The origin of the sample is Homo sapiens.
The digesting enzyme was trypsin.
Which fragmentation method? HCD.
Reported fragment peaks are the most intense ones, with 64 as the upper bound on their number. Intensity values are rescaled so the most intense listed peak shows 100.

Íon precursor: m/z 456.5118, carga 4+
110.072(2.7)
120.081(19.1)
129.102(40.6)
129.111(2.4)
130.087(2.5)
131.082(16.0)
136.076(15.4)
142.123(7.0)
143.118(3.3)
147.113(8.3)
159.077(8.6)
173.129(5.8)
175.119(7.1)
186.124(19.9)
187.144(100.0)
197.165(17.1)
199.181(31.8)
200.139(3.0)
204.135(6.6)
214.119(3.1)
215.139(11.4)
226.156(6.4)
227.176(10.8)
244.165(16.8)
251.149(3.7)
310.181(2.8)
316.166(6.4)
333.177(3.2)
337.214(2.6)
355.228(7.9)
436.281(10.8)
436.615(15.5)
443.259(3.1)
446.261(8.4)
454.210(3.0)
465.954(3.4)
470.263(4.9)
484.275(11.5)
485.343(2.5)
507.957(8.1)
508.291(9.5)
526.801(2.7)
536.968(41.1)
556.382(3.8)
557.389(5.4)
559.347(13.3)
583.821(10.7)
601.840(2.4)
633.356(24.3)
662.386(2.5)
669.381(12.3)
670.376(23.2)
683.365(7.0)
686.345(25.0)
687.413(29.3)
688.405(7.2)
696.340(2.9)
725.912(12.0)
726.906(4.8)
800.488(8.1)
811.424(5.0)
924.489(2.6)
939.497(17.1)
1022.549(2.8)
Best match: TISAGKVNLGAFRTYPK
ID confidence: 99%
Modifications: none
Formula: C83H135N23O23
Theoretical neutral mass: 1822.0101 Da
Explained intensity: 57%
Bonds covered: 9 of 16
From protein: COP9 signalosome complex subunit 5 (COPS5, Q92905)
Neutral mass: 1822.018 Da
Order taken from the database: T1-I2, G5-K6, G10-Y15
Identified fragments:
- 187.144: a2
- 536.968: y15(3+)
- 129.102: y1-H2O
- 633.356: y11(2+)
- 186.124: int. GK
- 120.081: imm(F)
- 939.497: y8
- 244.165: y2
- 131.082: int. SA-CO
- 136.076: imm(Y)
- 725.912: y13(2+)
- 484.275: y13(3+)
- 215.139: b2
- 583.821: y10(2+)
- 508.291: y14(3+) isotope
- 159.077: int. SA
- 147.113: y1
- 507.957: y14(3+)
- 688.405: y12-H2O(2+)
- 226.156: y2-H2O
- 470.263: y8(2+)
- 214.119: int. VN
- 526.801: y9(2+)
- 130.087: y1-NH3